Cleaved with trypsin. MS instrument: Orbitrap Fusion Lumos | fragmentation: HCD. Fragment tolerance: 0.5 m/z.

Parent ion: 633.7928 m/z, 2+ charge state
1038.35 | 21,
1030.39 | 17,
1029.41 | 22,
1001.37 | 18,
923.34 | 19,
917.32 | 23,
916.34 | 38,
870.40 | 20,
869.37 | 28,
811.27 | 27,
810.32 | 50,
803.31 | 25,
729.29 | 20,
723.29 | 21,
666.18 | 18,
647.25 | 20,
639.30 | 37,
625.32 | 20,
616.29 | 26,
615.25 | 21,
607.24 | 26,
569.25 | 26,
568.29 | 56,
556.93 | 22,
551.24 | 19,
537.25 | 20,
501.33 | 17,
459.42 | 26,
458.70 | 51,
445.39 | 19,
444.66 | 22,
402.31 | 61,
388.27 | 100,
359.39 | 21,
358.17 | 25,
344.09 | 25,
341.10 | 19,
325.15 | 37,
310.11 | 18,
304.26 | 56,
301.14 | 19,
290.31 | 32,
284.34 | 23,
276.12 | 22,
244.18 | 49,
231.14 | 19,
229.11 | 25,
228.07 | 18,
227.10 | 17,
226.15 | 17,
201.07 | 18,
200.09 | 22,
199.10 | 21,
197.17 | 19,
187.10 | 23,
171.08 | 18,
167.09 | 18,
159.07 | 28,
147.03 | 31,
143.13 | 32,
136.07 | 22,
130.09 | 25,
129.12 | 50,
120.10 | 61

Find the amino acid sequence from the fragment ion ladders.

The precursor at m/z 633.7928 with charge 2+ has a neutral mass of 1265.571 Da.

Reading from the C-terminal end, the y series starts at water plus a proton (19.018):
y1 147.03: +128.01 = K/Q
y2 276.12: +129.09 = E
y4 537.25: +261.13 = maybe C(+57.02) + T, or F + N, or M(+15.99) + N; order not shown
y5 723.29: +186.04 = W
y6 810.32: +87.03 = S
y7 923.34: +113.02 = L/I
y8 1038.35: +115.01 = D
MH+ - last y ion: 228.23 = maybe D + L/I, or E + V, or M + P, or N + N; order not shown

The b-ion series, read from the N-terminus, with a start of 1.007 (one proton):
b2 229.11: +228.10 = maybe D + L/I, or E + V, or M + P, or N + N; order not shown
b3 344.09: +114.98 = D

The steps fix [228.10 Da]DLSW[261.13 Da]E(K/Q), where a mass stands for residues that they leave open. Mass does not tell L from I, so L stands for either.

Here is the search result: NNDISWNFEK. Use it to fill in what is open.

- NN: calculated 228.086, observed 228.10
- NF: calculated 261.111, observed 261.13
Whole peptide: calculated 1265.568 Da, measured 1265.571.

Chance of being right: 0.99
Marked peaks: 147.03 is y1 | 276.12 is y2 | 537.25 is y4 | 723.29 is y5 | 810.32 is y6 | 923.34 is y7 | 1038.35 is y8 | 229.11 is b2 | 344.09 is b3 | 129.12 is y1-H2O | 120.10 is imm F | 159.07 is imm W | 811.27 is y6 13C